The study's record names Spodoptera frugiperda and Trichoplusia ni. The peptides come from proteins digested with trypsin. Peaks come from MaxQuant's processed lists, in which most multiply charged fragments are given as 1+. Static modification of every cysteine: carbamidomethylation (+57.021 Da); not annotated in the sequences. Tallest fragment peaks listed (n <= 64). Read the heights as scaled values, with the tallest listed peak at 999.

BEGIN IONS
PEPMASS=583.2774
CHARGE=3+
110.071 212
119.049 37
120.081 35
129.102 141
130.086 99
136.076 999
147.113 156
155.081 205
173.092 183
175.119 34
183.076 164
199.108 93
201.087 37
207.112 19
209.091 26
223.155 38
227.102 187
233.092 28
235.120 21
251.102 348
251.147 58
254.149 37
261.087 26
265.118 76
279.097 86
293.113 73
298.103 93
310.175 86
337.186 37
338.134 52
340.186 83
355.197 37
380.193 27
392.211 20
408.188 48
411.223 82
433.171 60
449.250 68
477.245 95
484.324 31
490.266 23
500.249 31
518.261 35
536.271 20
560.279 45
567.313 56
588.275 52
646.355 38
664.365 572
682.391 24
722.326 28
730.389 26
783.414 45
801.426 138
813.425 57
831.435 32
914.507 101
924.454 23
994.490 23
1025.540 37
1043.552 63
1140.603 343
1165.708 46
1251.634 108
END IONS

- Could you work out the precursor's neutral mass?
  In daltons, 1746.810, from (m/z − 1.00728) × 3.

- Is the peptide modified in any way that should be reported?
  No, there is none to report.

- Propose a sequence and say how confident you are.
  EADYEPELHPGVTYK (confident)

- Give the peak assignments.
  147.113 (y1) | 310.175 (y2) | 411.223 (y3) | 567.313 (y5) | 664.365 (y6) | 801.426 (y7) | 914.507 (y8) | 1043.552 (y9) | 1140.603 (y10) | 201.087 (b2) | 129.102 (y1-H2O) | 130.086 (y1-NH3) | 646.355 (y6-H2O) | 783.414 (y7-H2O) | 392.211 (y7-H2O++) | 1025.540 (y9-H2O) | 1251.634 (y11-H2O) | 183.076 (b2-H2O) | 298.103 (b3-H2O) | 173.092 (a2) | 155.081 (int. PG) | 199.108 (int. EP-CO) | 209.091 (int. EP-H2O) | 227.102 (int. EP) | 235.120 (int. HP) | 251.102 (int. DY-CO) | 254.149 (int. PGV) | 265.118 (int. TY) | 279.097 (int. DY) | 293.113 (int. YE) | 340.186 (int. PEL) | 355.197 (int. PGVT) | 380.193 (int. ELH) | 477.245 (int. PELH) | 518.261 (int. PGVTY) | 110.071 (imm H) | 136.076 (imm Y)

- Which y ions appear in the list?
  y1, y2, y3, y5, y6, y7, y8, y9 and y10.

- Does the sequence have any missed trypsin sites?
  Missed cleavages: none.

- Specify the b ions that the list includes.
  b2.